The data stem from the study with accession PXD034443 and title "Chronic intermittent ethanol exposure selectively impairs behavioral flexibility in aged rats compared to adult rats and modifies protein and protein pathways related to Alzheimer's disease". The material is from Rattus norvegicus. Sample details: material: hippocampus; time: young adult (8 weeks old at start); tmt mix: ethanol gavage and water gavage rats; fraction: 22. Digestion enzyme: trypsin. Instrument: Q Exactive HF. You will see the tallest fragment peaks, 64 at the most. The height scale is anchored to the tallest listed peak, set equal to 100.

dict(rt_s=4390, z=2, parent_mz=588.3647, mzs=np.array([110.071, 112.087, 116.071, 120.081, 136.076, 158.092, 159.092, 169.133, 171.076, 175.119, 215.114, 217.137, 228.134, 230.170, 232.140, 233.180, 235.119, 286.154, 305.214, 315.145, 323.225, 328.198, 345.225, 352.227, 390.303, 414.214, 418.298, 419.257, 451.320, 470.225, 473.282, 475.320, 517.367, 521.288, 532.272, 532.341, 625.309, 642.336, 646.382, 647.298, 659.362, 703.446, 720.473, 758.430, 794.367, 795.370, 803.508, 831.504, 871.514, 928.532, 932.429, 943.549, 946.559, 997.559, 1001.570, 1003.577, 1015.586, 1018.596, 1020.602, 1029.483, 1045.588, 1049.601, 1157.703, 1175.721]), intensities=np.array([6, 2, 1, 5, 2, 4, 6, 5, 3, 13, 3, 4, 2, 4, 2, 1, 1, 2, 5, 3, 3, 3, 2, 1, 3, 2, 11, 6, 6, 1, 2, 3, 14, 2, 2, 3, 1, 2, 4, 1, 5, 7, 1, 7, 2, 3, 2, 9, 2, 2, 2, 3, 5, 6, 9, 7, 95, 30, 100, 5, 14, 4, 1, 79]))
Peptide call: (+304.21)-LVWQLGR (confident, 99%)
Modified residues: a TMTpro tag on the N-terminus; Protein match: Heat shock protein 105 kDa (Hsph1, Q66HA8); Species: Rattus norvegicus; Stretches of unproven order: none
Matched peaks: 112.087: R-NH3 immonium, 158.092: y1-NH3, 159.092: W immonium, 175.119: y1, 215.114: y2-NH3, 232.140: y2, 305.214: intact tag, 328.198: y3-NH3, 345.225: y3, 390.303: a1, 418.298: b1, 473.282: y4, 517.367: b2, 642.336: y5-NH3, 659.362: y5, 703.446: b3, 758.430: y6, 803.508: a4, 831.504: b4, 1175.721: precursor